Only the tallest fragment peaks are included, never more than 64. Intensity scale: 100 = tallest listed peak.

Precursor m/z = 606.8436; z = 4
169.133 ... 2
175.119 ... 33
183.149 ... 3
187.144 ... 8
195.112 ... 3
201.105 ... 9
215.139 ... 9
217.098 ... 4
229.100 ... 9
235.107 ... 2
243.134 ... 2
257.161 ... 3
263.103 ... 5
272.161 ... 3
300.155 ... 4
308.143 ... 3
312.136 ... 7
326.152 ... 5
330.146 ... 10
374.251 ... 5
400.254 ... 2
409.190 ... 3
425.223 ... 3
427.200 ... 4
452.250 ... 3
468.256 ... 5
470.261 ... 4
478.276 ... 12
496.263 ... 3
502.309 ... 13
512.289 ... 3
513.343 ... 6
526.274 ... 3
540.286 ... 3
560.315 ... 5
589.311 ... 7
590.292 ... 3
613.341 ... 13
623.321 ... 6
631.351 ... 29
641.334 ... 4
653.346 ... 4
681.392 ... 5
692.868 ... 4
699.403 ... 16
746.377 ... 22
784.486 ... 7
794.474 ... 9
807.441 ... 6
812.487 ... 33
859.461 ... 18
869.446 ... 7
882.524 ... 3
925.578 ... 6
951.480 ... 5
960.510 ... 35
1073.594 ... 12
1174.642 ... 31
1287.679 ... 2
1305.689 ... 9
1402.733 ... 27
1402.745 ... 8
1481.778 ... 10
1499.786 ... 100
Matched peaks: 175.119 [y1], 187.144 [internal TL-CO], 195.112 [internal PP], 201.105 [internal PM-CO], 215.139 [internal TL], 229.100 [internal PM], 243.134 [internal LE], 272.161 [internal TLG], 300.155 [internal GLE], 312.136 [internal PMT-H2O], 326.152 [internal PPM], 330.146 [internal PMT], 374.251 [y3], 400.254 [b4], 427.200 [internal PPMT], 502.309 [y4], 513.343 [b5], 540.286 [internal PPMTL], 613.341 [y5-H2O], 631.351 [y5], 641.334 [internal PPMTLT], 653.346 [y11²⁺], 681.392 [b7-H2O], 692.868 [y12-H2O²⁺], 699.403 [b7], 746.377 [y6], 794.474 [b8-H2O], 812.487 [b8], 859.461 [y7], 925.578 [b9], 960.510 [y8], 1073.594 [y9], 1174.642 [y10], 1287.679 [y11-H2O], 1305.689 [y11], 1402.733 [y12], 1481.778 [y13-H2O], 1499.786 [y13]
Match: KTLGLEGLLPPMTLTLDEQAKR
How sure: almost certain
PTMs: none | Molecular formula: C107H186N28O33S | Monoisotopic mass: 2423.3458 Da | Mass error: -0.2 ppm | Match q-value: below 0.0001 | Protein match: malate dehydrogenase (oxaloacetate-decarboxylating) (BG04_4361, A0A0B6AWL7) | Neutral mass: 2423.345 Da | Order not fixed by the main ion series: K1-G4, E6-G7, A20-K21

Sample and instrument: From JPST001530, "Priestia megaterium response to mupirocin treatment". The sample comes from Priestia megaterium NBRC 15308 = ATCC 14581. Recorded for this sample: strain: NBRC 15308 (ATCC 14581). Proteins were cut into peptides with trypsin. The mass spectrometer used for acquisition was Q Exactive.